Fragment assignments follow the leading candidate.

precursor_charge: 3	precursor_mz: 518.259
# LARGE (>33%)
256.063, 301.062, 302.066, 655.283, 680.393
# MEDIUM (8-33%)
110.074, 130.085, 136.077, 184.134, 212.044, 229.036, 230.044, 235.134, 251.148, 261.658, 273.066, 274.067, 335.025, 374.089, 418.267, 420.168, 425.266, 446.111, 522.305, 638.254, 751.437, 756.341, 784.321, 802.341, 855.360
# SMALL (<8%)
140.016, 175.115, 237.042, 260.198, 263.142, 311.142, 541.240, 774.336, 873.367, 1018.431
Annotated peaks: 130.085 (y1-NH3), 136.077 (imm Y), 260.198 (y2), 418.267 (y4), 541.240 (b5-H2O), 655.283 (b6-H2O), 680.393 (y6), 751.437 (y7), 774.336 (a7), 784.321 (b7-H2O), 802.341 (b7), 855.360 (b8-H2O), 873.367 (b8), 1018.431 (b9-H2O)
Top candidate: EESRGNEAYVASIK (prob. 90%)
PTMs: none
Molecular formula: C65H105N19O25
Theoretical neutral mass: 1551.7529 Da
Matched intensity: 30%
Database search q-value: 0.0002
Precursor neutral mass: 1551.755 Da

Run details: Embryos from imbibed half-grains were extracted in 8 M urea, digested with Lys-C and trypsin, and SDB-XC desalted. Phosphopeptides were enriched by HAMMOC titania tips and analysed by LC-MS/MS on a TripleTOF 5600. Digestion was done with trypsin. The peptides were measured on TripleTOF 5600.